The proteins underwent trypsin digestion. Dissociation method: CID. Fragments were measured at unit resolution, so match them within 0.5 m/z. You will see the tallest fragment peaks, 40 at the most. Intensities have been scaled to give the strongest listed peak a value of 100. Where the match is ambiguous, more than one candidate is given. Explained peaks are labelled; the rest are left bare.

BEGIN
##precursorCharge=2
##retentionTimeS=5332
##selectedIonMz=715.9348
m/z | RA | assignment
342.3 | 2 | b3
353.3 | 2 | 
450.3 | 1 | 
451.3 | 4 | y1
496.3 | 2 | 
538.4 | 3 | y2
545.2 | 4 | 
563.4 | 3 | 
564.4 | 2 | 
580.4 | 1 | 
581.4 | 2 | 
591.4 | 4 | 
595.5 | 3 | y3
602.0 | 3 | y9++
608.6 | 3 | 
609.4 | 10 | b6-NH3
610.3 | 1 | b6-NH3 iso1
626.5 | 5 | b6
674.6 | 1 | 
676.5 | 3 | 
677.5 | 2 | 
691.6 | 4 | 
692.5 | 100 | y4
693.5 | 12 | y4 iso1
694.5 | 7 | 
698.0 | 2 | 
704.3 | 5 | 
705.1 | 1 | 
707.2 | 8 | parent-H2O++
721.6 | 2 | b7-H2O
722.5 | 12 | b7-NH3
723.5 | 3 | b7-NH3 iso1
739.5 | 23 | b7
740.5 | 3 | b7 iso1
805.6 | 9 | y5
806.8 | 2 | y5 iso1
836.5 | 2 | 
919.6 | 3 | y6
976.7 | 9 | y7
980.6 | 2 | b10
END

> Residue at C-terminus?
The residue is lysine (K).

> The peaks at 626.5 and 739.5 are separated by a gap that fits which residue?
The distance between the peaks is 113.0, which fits the residue mass of leucine or isoleucine (L/I), 113.1.

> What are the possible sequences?
LDLLGNLPGSK(tmtpro)
Posterior probability: 0.99

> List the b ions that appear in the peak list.
b3, b6, b7 and b10.

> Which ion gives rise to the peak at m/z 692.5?
m/z 692.5 is labelled y4, which refers to the last 4 residues (PGSK), charge 1+.

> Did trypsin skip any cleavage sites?
It has none.